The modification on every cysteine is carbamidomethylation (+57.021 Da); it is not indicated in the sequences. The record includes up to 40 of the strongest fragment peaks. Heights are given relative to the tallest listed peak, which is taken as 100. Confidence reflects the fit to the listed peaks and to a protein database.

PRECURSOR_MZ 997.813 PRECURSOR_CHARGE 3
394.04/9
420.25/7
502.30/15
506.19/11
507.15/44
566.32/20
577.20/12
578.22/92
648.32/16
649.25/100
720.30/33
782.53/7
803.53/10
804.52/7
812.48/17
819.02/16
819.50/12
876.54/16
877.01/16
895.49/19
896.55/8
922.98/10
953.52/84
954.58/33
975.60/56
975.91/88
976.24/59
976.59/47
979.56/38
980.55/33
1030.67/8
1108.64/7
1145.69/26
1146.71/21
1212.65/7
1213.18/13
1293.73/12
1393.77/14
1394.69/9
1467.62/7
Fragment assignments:
y4	566.32
y7	895.49
y9	1108.64
y12	1467.62
b7	803.53
b10	1030.67
b11	1145.69
b13	1393.77
b15^2	819.02
b16^2	876.54
b7 isotope	804.52
y7 isotope	896.55
b11 isotope	1146.71
b13 isotope	1394.69
Rank 1: AVYEALRGGLDFTKDDENVNSQPFM[Oxidation]R selected as M+3 [0.85]
Molecular formula: C129H198N36O44S
Theoretical neutral mass: 2987.4083 Da
Cleavages seen: 10 of 25
Species: Acidithiobacillus caldus
Precursor neutral mass: 2990.417 Da (M+3 peak)

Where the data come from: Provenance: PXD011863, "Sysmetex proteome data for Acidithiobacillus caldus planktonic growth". The analysed material came from Acidithiobacillus caldus. Sample conditions: material: planktonic cells. Proteins were proteolysed with trypsin. Source instrument: LTQ Orbitrap Elite. MS2 resolution: low (0.5 m/z tolerance).